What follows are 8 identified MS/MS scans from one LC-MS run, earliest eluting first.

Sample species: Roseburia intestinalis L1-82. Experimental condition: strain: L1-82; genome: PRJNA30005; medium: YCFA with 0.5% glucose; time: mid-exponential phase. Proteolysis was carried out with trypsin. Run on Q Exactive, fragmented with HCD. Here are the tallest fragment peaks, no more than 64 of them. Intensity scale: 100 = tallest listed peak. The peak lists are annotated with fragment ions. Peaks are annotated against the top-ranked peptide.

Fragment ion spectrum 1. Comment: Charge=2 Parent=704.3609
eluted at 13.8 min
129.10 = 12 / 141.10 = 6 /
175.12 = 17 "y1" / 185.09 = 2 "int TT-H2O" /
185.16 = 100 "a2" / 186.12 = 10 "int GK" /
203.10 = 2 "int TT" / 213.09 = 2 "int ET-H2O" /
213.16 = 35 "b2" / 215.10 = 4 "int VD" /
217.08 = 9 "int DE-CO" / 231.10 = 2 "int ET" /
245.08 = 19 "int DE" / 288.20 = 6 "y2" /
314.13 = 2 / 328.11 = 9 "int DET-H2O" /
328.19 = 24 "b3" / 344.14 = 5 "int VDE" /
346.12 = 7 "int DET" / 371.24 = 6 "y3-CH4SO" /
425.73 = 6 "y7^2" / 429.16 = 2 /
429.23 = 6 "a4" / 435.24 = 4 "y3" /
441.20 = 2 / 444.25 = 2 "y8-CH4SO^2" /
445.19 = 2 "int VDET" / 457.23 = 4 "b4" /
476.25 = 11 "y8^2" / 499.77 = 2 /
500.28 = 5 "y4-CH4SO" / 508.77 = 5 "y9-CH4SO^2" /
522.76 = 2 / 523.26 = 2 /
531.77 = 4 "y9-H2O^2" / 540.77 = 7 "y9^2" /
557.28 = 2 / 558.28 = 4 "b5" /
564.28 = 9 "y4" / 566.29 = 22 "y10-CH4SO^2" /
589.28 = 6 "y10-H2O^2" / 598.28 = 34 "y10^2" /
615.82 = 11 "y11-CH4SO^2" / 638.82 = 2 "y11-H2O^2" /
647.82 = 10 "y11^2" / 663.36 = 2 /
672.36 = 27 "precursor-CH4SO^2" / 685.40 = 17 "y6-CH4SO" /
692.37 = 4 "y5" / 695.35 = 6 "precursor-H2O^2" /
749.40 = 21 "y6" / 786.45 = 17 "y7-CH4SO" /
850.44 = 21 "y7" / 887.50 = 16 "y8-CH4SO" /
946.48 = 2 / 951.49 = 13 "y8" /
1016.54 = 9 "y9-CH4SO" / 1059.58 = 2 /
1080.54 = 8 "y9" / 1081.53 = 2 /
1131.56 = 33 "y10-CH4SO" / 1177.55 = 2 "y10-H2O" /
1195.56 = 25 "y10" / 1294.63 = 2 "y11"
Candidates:
#1 LVDETTGKEM(ox)IR - 0.99
Calculated monoisotopic mass: 1406.7075 Da; Organism: Roseburia intestinalis

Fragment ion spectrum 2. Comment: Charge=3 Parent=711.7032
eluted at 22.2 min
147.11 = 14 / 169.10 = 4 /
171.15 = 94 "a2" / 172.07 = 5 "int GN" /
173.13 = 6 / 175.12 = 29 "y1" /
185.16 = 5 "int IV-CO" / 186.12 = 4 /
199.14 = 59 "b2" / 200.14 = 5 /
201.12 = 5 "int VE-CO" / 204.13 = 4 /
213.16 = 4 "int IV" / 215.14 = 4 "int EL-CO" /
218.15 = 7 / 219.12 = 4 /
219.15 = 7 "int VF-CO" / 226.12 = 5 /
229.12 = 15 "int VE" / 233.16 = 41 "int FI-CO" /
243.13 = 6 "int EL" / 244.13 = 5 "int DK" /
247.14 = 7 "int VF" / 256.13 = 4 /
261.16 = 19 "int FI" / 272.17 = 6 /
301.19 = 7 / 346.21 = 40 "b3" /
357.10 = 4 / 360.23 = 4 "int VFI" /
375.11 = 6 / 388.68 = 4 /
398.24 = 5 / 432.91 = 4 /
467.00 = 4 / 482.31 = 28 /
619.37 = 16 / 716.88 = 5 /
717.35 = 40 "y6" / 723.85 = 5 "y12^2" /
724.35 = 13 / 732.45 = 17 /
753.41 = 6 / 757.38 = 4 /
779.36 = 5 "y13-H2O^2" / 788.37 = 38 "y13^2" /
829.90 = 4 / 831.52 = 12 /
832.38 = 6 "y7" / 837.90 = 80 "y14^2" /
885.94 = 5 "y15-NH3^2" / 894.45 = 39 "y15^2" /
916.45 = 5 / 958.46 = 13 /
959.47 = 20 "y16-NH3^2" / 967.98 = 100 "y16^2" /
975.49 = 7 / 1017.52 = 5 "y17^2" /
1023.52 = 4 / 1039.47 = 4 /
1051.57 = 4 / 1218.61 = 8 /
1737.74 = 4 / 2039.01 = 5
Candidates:
#1 VVFIVETNRDKDGNELER - 0.99
Calculated monoisotopic mass: 2132.0862 Da; Organism: Roseburia intestinalis

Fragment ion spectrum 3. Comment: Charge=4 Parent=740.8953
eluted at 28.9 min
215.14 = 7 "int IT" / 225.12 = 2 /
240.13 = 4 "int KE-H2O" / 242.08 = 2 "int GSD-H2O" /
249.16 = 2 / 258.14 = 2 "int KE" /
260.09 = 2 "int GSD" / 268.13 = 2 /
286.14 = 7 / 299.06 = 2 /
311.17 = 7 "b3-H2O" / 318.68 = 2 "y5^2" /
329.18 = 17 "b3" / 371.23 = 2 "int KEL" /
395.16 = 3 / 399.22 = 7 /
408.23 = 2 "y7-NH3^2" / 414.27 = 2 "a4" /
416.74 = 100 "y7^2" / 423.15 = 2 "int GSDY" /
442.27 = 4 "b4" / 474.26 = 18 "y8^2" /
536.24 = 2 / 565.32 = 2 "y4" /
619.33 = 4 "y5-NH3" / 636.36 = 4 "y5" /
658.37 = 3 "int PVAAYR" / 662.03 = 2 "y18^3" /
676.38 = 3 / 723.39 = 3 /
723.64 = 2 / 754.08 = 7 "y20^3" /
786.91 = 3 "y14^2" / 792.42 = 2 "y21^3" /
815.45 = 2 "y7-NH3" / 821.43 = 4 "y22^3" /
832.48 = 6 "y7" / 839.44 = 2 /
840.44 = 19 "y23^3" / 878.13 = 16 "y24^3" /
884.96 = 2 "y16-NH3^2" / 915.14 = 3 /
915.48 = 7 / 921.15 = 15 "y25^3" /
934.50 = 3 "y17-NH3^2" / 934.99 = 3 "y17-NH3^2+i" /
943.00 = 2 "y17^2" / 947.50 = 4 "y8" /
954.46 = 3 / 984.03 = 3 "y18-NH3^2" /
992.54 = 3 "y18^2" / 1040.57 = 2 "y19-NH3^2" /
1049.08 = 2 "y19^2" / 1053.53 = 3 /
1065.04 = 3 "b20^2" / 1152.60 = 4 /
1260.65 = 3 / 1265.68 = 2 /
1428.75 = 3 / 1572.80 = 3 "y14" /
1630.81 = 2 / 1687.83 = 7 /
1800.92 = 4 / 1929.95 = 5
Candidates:
#1 AKELGSDYIVVGRPITQADDPVAAYRR - 0.99
Calculated monoisotopic mass: 2959.5516 Da; Organism: Roseburia intestinalis

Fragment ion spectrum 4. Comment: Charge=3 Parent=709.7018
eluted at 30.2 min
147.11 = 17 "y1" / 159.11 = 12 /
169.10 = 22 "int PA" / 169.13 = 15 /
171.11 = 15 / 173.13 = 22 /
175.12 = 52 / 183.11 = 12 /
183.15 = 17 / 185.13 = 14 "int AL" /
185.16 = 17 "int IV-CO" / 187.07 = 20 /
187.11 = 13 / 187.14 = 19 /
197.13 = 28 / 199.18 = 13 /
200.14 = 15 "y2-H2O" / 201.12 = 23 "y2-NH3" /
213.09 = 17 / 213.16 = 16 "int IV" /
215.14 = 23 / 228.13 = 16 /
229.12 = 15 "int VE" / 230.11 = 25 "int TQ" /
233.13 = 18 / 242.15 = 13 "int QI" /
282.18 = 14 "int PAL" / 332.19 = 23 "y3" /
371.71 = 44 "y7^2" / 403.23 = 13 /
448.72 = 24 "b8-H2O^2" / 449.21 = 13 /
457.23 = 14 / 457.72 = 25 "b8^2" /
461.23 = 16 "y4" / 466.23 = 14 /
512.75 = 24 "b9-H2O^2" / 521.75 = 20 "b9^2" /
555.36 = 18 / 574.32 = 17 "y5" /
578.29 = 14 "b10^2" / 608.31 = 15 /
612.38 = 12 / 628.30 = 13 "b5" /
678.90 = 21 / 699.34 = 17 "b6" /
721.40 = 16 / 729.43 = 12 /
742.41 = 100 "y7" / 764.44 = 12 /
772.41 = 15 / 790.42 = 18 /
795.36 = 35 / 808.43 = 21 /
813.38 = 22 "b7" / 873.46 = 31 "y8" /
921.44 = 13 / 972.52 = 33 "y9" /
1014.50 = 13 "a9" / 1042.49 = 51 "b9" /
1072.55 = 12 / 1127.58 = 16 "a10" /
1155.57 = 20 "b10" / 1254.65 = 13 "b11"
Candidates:
#1 ENRVEANTQIVMPALENAK - 0.99
Calculated monoisotopic mass: 2126.0790 Da; Organism: Roseburia intestinalis

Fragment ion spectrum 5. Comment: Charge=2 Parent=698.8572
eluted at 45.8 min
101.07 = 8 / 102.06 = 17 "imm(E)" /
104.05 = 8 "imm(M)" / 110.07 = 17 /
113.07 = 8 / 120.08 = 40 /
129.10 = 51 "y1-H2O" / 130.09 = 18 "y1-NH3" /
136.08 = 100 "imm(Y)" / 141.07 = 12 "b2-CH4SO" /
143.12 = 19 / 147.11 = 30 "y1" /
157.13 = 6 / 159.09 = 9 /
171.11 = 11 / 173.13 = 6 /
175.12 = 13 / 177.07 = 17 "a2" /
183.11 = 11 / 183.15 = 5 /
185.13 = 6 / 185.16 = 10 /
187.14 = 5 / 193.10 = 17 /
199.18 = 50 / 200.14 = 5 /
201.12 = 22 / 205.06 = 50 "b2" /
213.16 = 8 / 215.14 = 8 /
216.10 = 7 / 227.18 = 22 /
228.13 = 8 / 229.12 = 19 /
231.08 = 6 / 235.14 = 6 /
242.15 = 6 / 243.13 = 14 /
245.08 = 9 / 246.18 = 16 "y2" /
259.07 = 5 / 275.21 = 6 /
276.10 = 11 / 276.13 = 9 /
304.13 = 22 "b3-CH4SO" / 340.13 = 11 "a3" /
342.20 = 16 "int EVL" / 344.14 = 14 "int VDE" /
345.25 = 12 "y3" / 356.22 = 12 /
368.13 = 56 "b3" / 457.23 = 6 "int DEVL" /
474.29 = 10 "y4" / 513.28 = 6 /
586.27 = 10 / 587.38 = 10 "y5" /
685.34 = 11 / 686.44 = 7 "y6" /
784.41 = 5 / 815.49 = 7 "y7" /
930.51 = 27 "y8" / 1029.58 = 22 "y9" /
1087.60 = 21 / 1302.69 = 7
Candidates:
#1 M(ox)GYVDEVLEVVK - 0.99
Calculated monoisotopic mass: 1395.6956 Da; Organism: Roseburia intestinalis

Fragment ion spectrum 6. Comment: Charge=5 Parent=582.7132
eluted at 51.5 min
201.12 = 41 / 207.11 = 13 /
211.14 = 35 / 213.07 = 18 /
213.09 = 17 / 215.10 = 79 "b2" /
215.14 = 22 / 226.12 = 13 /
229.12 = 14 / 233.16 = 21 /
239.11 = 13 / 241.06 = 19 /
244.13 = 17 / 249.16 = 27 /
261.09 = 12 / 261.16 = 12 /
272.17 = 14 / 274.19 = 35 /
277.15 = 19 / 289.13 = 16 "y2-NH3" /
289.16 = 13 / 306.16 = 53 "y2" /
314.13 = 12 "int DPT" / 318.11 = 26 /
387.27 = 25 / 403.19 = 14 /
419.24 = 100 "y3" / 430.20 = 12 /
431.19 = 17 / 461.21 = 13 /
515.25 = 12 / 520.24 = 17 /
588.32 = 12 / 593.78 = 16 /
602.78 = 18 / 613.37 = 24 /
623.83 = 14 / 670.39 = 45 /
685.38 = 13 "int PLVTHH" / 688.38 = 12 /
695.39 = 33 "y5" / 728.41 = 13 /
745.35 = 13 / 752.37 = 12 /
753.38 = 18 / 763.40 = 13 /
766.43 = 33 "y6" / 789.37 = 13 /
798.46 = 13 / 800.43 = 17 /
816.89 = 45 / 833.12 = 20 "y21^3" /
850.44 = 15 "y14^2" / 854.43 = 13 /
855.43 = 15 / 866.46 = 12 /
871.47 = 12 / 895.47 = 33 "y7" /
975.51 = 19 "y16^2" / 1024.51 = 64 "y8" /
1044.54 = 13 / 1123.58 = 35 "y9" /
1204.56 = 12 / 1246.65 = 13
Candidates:
#1 VDPTPLVTHHLYGLDKVEEALYLMR - 0.90
Calculated monoisotopic mass: 2908.5157 Da; Organism: Roseburia intestinalis

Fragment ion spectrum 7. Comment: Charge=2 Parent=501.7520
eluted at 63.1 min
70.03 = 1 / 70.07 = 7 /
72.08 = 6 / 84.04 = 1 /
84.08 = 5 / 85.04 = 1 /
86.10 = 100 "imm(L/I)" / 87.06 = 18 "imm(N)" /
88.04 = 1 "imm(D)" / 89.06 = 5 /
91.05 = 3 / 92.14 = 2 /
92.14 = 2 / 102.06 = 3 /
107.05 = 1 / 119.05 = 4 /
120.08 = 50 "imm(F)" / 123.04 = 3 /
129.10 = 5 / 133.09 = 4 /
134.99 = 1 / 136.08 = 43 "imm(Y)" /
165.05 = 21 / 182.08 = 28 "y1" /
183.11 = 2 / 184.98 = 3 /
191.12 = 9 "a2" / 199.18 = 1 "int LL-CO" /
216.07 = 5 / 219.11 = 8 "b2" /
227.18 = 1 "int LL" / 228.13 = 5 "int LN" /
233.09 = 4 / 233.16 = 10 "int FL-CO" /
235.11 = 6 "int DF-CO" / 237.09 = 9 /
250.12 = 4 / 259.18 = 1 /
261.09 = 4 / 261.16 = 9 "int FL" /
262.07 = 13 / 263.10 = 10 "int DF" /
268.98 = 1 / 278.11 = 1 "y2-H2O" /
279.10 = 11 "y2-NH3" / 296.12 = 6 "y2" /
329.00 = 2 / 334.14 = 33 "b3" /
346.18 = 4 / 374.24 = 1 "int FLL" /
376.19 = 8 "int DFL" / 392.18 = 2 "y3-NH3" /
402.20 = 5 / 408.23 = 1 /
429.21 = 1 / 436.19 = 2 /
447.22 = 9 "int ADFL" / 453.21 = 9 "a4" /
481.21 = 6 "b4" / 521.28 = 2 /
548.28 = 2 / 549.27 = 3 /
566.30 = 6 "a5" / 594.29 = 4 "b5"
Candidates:
#1 FADFLLNY - 0.99
Calculated monoisotopic mass: 1001.4858 Da; Organism: Roseburia intestinalis

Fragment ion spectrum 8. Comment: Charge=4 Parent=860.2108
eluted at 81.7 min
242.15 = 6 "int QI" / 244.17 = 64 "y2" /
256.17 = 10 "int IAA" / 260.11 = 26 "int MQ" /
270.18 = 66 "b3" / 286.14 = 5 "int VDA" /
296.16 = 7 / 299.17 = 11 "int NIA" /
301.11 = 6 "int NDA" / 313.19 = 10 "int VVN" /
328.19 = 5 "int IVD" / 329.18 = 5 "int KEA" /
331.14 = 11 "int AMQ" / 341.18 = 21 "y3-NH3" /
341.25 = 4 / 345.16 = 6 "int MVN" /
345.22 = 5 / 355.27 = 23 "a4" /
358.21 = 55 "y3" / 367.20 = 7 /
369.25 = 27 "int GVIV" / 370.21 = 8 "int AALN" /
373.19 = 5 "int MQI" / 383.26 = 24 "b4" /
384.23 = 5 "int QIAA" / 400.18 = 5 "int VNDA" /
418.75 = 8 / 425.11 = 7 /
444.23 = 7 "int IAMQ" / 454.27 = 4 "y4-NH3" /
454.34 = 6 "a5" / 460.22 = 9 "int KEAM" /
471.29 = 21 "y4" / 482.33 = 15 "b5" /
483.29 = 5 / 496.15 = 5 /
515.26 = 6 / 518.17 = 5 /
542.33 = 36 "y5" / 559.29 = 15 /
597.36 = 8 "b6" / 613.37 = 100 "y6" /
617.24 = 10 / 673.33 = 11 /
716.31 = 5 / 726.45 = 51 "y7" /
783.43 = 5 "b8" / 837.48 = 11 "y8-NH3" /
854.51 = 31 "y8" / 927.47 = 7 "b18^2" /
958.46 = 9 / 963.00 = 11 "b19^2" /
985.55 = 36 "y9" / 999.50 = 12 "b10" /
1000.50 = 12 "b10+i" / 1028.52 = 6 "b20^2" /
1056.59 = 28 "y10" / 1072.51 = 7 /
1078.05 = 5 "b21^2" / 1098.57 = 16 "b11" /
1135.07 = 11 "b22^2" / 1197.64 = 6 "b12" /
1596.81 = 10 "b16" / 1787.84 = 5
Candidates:
#1 IGVIVDADTDVVNDAVKEAMVNIAMQIAALNPK - 0.99
Calculated monoisotopic mass: 3436.7946 Da; Organism: Roseburia intestinalis